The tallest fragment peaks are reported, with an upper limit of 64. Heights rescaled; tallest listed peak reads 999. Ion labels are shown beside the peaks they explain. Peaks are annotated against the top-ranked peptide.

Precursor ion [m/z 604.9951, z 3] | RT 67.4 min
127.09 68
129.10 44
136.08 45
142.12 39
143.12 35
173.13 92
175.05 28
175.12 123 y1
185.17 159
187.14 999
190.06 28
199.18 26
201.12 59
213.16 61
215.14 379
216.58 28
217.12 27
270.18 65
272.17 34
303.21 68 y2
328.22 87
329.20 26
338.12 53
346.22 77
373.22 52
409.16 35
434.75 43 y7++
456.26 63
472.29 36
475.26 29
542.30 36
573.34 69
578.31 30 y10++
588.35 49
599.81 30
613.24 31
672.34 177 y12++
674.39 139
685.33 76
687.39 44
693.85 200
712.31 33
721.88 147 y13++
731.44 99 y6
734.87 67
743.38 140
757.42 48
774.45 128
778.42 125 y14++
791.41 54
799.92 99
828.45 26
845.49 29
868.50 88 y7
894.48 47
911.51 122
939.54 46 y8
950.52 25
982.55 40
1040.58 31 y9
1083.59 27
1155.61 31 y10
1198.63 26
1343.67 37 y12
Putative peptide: [Carbamidomethyl]-TVIVGMDTAHSVLEKR
Match confidence: 75%
Close rivals: another sequence or form (25%)
Precursor neutral mass: 1811.963 Da

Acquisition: This sample is of Methanococcus maripaludis origin. Sample details: strain: JJ (DSM 2067); genome: CP026606; material: cells; medium: McSe medium. Enzyme: trypsin. Instrument = Q Exactive; fragmentation = HCD.